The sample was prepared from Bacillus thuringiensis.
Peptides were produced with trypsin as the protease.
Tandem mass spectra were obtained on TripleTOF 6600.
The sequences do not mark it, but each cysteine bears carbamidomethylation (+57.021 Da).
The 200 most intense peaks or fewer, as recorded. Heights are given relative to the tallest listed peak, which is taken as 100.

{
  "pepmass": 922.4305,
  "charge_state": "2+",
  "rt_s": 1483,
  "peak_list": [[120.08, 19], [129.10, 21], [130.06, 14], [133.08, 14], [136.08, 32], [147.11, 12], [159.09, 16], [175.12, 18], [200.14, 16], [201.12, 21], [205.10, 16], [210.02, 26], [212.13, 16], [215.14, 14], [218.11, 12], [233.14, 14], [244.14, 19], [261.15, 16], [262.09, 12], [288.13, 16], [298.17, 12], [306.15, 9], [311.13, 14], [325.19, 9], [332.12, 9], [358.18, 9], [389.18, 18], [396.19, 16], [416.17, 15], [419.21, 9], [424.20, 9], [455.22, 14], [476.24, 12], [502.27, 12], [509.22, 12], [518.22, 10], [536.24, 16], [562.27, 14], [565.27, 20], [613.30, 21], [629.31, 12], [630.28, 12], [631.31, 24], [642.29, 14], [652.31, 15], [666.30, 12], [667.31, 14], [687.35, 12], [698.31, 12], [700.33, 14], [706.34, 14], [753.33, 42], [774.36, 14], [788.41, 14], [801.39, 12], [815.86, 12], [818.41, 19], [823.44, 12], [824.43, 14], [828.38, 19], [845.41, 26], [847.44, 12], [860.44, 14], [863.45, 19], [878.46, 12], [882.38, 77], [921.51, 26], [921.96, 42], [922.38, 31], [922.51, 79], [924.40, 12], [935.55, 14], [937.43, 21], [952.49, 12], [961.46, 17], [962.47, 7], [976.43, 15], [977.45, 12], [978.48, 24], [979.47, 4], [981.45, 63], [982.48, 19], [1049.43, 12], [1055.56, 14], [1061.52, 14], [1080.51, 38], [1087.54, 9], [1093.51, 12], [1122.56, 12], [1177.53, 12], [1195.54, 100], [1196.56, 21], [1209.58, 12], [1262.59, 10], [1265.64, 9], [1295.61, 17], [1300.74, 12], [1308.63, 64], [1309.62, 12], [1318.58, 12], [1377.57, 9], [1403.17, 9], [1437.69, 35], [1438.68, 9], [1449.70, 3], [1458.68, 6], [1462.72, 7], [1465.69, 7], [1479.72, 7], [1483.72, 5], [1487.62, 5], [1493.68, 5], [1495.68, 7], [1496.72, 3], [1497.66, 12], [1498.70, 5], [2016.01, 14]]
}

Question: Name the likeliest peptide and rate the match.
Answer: GFTTELDVVEGMQFDR, 0.99

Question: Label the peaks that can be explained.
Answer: 120.08 is imm F, 175.12 is y1+, 205.10 is b2+, 288.13 is b3-H2O+, 306.15 is b3+, 389.18 is b4-H2O+, 419.21 is y3-H2O+, 518.22 is b5-H2O+, 536.24 is b5+, 565.27 is y4+, 631.31 is b6-H2O+, 753.33 is y6+, 845.41 is b8-H2O+, 882.38 is y7+, 981.45 is y8+, 1080.51 is y9+, 1177.53 is y10-H2O+, 1195.54 is y10+, 1308.63 is y11+, 1309.62 is y11+ isotope, 1437.69 is y12+, 1438.68 is y12+ isotope

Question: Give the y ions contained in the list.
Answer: y1, y4, y6, y7, y8, y9, y10, y11 and y12.

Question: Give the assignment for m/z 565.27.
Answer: m/z 565.27 corresponds to y4+, i.e. the last 4 residues (QFDR), charge 1+.

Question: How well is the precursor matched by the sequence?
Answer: The m/z should be 922.4302 in theory, so the error is +0.3 ppm.

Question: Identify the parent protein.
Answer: Chaperonin GroEL (groEL, Q6HPC7), residues 180 to 195.